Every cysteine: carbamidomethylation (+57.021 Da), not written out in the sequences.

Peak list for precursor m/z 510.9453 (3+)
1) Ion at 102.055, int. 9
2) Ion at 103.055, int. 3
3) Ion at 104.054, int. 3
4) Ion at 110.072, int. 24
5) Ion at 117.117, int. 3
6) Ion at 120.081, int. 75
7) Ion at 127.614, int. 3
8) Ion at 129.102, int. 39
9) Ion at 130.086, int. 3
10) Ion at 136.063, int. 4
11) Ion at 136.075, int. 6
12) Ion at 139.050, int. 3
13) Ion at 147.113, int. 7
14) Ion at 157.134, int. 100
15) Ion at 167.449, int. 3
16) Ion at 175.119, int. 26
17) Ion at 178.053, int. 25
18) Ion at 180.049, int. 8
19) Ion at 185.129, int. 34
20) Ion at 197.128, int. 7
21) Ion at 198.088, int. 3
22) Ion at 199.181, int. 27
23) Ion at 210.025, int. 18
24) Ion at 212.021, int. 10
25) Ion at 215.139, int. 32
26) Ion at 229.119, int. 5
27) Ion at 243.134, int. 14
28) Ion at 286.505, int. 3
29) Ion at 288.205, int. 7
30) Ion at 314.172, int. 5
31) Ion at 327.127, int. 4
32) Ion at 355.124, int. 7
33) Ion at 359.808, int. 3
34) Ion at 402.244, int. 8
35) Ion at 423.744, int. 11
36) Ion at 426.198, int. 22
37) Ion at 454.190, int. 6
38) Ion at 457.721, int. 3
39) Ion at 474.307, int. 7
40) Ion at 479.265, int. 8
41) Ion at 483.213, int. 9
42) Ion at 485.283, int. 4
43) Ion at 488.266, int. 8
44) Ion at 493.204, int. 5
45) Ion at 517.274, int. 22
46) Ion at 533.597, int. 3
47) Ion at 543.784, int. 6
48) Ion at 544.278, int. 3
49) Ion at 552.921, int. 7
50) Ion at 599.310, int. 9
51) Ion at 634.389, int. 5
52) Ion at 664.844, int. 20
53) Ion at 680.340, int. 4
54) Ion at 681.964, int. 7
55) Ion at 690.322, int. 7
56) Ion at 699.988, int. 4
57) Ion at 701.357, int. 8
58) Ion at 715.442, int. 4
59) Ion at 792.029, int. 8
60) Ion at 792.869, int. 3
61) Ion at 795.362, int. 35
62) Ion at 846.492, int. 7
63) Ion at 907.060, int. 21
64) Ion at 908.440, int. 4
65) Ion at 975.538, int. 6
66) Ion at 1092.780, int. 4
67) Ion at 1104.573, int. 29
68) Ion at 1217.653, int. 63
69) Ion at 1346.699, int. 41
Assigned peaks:
y1 147.113
y4 474.307
y6 715.442
y7 846.492
y7^2+ 423.744
y8 975.538
y8^2+ 488.266
y9 1104.573
y10 1217.653
y11 1346.699
b2 185.129
b3 314.172
y1-H2O 129.102
y1-NH3 130.086
y8-H2O^2+ 479.265
y9-H2O^2+ 543.784
y9-NH3^2+ 544.278
y11-H2O^2+ 664.844
a2 157.134
imm E 102.055
imm M 104.054
Proposed peptide: ALEIEEMQLKQAK
Confidence: 0.99
Elemental formula: C66H115N17O22S | Precursor error: +1.1 ppm | Source protein: DNA-directed RNA polymerase subunit beta (rpoB, P0A8V4) | Location: 945-957 | Taxon: Escherichia coli | Precursor neutral mass: 1529.814 Da | Residues the ladder does not order: A1-L2, Q8-L9, K10-A12

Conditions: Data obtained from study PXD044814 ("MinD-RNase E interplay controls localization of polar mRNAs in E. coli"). The biological source of the sample is Escherichia coli. Digested with trypsin. Note that the instrument was Q Exactive Plus. Where isotope peaks gave a fragment's charge, it was converted to its singly charged m/z.